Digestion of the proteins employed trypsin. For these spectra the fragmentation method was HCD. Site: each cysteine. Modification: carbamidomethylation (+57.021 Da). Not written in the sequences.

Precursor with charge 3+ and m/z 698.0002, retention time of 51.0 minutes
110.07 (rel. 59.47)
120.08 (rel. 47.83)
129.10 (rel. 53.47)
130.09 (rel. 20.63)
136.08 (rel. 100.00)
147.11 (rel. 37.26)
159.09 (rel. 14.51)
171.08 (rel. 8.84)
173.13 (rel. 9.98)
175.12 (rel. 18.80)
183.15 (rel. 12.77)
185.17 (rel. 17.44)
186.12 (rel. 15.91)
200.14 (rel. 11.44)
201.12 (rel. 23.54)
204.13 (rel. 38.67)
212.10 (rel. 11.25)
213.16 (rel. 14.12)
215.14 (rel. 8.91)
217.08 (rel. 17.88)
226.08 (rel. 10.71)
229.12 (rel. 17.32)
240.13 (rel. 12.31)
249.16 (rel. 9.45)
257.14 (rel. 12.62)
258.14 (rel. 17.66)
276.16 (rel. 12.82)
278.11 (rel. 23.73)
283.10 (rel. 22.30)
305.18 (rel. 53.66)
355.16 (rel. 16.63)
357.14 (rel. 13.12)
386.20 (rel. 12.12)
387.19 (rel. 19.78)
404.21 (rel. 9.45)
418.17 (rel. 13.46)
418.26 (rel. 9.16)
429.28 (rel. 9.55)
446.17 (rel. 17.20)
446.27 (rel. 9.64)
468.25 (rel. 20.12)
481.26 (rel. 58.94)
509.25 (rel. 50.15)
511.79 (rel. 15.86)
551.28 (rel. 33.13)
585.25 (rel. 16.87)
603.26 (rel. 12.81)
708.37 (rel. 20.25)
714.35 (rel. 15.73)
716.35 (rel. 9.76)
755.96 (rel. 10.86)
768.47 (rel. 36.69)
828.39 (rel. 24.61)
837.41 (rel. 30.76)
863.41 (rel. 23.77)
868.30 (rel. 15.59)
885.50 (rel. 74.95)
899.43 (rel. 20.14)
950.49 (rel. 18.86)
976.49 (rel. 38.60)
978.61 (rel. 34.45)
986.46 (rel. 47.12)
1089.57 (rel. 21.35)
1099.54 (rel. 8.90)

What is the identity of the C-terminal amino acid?
Lysine, K.

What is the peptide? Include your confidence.
TDGTVEIYNLSANYFQEK, probability 0.99

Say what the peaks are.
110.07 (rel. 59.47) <none>
120.08 (rel. 47.83) <imm. F>
129.10 (rel. 53.47) <y1-H2O>
130.09 (rel. 20.63) <y1-NH3>
136.08 (rel. 100.00) <imm. Y>
147.11 (rel. 37.26) <y1>
159.09 (rel. 14.51) <none>
171.08 (rel. 8.84) <none>
173.13 (rel. 9.98) <none>
175.12 (rel. 18.80) <none>
183.15 (rel. 12.77) <none>
185.17 (rel. 17.44) <none>
186.12 (rel. 15.91) <none>
200.14 (rel. 11.44) <none>
201.12 (rel. 23.54) <none>
204.13 (rel. 38.67) <none>
212.10 (rel. 11.25) <none>
213.16 (rel. 14.12) <none>
215.14 (rel. 8.91) <none>
217.08 (rel. 17.88) <b2>
226.08 (rel. 10.71) <none>
229.12 (rel. 17.32) <none>
240.13 (rel. 12.31) <none>
249.16 (rel. 9.45) <none>
257.14 (rel. 12.62) <none>
258.14 (rel. 17.66) <y2-H2O>
276.16 (rel. 12.82) <y2>
278.11 (rel. 23.73) <none>
283.10 (rel. 22.30) <none>
305.18 (rel. 53.66) <none>
355.16 (rel. 16.63) <none>
357.14 (rel. 13.12) <b4-H2O>
386.20 (rel. 12.12) <y3-H2O>
387.19 (rel. 19.78) <y3-NH3>
404.21 (rel. 9.45) <y3>
418.17 (rel. 13.46) <none>
418.26 (rel. 9.16) <none>
429.28 (rel. 9.55) <none>
446.17 (rel. 17.20) <none>
446.27 (rel. 9.64) <none>
468.25 (rel. 20.12) <none>
481.26 (rel. 58.94) <none>
509.25 (rel. 50.15) <none>
511.79 (rel. 15.86) <none>
551.28 (rel. 33.13) <y4>
585.25 (rel. 16.87) <b6-H2O>
603.26 (rel. 12.81) <b6>
708.37 (rel. 20.25) <none>
714.35 (rel. 15.73) <y5>
716.35 (rel. 9.76) <b7>
755.96 (rel. 10.86) <none>
768.47 (rel. 36.69) <none>
828.39 (rel. 24.61) <y6>
837.41 (rel. 30.76) <none>
863.41 (rel. 23.77) <none>
868.30 (rel. 15.59) <none>
885.50 (rel. 74.95) <none>
899.43 (rel. 20.14) <y7>
950.49 (rel. 18.86) <none>
976.49 (rel. 38.60) <none>
978.61 (rel. 34.45) <none>
986.46 (rel. 47.12) <y8>
1089.57 (rel. 21.35) <none>
1099.54 (rel. 8.90) <y9>

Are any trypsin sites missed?
Missed sites: 0.